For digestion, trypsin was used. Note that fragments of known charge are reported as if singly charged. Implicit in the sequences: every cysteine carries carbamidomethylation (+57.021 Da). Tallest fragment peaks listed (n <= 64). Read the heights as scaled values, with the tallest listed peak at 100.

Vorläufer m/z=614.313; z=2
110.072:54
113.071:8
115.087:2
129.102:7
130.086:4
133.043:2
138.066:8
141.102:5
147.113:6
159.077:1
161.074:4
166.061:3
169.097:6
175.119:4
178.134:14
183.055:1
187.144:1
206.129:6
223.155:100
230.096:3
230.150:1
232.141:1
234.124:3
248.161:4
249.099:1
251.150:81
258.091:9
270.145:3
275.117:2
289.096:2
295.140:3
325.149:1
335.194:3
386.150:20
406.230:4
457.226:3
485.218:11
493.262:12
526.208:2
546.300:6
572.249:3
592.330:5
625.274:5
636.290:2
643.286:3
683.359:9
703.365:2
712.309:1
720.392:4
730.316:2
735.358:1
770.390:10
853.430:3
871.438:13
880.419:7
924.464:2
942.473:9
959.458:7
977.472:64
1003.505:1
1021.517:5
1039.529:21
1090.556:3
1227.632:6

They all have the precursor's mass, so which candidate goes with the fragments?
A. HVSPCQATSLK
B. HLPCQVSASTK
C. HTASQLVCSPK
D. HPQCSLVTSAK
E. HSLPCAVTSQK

B, namely HLPCQVSASTK.

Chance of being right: 0.99
Peak annotations:
  110.07 immonium H
  129.10 y1-H2O
  130.09 y1-NH3
  133.04 immonium C(cam)
  147.11 y1
  159.08 internal-SA
  223.16 a2
  230.10 internal-PC-CO
  230.15 y2-H2O
  248.16 y2
  251.15 b2
  258.09 internal-PC
  289.10 internal-CQ
  335.19 y3
  386.15 internal-PCQ
  406.23 y4
  485.22 internal-PCQV
  493.26 y5
  572.25 internal-PCQVS
  592.33 y6
  636.29 b5
  643.29 internal-PCQVSA
  703.37 y7-NH3
  720.39 y7
  735.36 b6
  880.42 y8
  959.46 y9-H2O
  977.47 y9
  1090.56 y10